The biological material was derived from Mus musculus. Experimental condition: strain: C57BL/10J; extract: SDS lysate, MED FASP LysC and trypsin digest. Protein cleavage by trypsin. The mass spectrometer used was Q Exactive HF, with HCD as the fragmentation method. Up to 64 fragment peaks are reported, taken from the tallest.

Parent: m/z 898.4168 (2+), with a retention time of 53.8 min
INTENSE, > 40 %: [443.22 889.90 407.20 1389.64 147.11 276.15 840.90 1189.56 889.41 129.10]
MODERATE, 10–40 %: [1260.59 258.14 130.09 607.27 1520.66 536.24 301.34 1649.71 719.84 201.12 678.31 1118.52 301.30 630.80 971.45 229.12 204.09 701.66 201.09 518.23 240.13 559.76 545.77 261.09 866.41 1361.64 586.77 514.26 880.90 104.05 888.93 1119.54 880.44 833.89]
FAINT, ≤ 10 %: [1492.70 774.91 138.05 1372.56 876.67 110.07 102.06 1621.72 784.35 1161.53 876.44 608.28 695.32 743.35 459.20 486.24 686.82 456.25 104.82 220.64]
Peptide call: DLETQRNNFAAEMEK
ID confidence: 0.99
Also possible: -
Modified residues: none
Calculated monoisotopic mass: 1794.8207 Da
Share of listed intensity explained: 71%
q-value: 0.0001
Protein match: Serine/threonine-protein kinase TAO1 (Taok1, Q5F2E8)
Protein positions: 499-513
Observed mass: 1794.819 Da
Fragment matches:
  102.06 Imm-E
  104.05 Imm-M
  129.10 y1-H2O
  130.09 y1-NH3
  147.11 y1
  201.09 internal-AE
  201.12 a2
  229.12 b2
  258.14 y2-H2O
  261.09 internal-EM
  276.15 y2
  407.20 y3
  459.20 b4
  486.24 b8 2+
  518.23 y4-H2O
  536.24 y4
  559.76 b9 2+
  586.77 b10-NH3 2+
  607.27 y5
  630.80 b11 2+
  678.31 y6
  686.82 b12-NH3 2+
  695.32 b12 2+
  719.84 y12 2+
  784.35 y13 2+
  840.90 y14 2+
  889.41 p-H2O 2+
  889.90 p-NH3 2+
  971.45 b8
  1118.52 b9
  1189.56 b10
  1260.59 b11
  1361.64 a12
  1389.64 b12
  1520.66 b13
  1621.72 a14
  1649.71 b14